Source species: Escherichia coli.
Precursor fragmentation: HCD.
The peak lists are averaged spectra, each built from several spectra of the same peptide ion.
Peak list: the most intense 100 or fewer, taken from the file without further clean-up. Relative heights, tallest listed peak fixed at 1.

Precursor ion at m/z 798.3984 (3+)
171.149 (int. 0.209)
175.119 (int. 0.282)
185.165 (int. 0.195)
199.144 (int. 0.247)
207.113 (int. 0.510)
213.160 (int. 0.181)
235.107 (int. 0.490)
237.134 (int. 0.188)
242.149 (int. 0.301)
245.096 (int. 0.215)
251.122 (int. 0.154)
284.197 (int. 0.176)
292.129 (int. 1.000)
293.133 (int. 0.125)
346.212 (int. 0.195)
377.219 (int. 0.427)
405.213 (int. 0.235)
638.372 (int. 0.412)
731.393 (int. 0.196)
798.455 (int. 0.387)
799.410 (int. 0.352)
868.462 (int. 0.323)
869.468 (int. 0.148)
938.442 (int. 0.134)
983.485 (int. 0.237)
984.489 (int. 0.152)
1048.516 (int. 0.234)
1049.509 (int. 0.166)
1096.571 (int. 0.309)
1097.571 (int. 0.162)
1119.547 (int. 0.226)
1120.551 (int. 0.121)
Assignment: YAGLIFDMDGTILDTEPTHRK
Assignment confidence: fairly confident, 90%
PTMs: none
Chemical formula: C106H165N27O34S
Calculated mass: 2392.1733 Da
Matched intensity: 59%
Cleavages seen: 8 of 20
Source protein: Fructose-1-phosphate phosphatase YqaB (yqaB, P77475)
Residues whose order the peaks leave open: Y1-A2, F6-I12, T15-E16, P17-K21
What each peak is: [(207.113, "a2"), (235.107, "b2"), (242.149, "int(AGL)"), (284.197, "int(GLI)"), (292.129, "b3"), (293.133, "b3 M+1"), (377.219, "a4"), (405.213, "b4"), (638.372, "y5"), (868.462, "y7"), (869.468, "y7 M+1"), (938.442, "y16 2+"), (983.485, "y8"), (984.489, "y8 M+1"), (1096.571, "y9"), (1097.571, "y9 M+1")]